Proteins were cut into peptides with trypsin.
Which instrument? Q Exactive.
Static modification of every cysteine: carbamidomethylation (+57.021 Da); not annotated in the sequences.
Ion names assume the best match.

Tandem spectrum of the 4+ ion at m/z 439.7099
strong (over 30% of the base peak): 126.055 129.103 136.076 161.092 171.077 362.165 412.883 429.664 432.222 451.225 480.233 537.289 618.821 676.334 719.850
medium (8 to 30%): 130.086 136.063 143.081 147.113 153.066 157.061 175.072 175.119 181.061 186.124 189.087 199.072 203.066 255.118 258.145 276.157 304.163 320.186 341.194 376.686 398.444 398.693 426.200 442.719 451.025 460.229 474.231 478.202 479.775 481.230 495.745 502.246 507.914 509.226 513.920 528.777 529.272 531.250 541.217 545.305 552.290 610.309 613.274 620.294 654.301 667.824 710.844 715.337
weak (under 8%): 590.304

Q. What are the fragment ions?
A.
175.12 → y1+ +R
304.16 → y2+ +E
432.22 → y3+ +Q
545.31 → y4+ +L
479.78 → y7++ +REK
320.19 → y7+++
537.29 → y8++ +D
618.82 → y9++ +Y
412.88 → y9+++
676.33 → y10++ +D
451.23 → y10+++
719.85 → y11++ +S
480.23 → y11+++
513.92 → y12+++ +T
528.78 → y8-NH3++
610.31 → y9-NH3++
667.82 → y10-NH3++
710.84 → y11-H2O++
199.07 → b2-H2O+
189.09 → a2+
175.07 → SD-CO internal
203.07 → SD internal
258.15 → EK internal
529.27 → DREK internal
136.08 → Y immonium

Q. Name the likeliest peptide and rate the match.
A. ESTSDYDREKLQER (firm)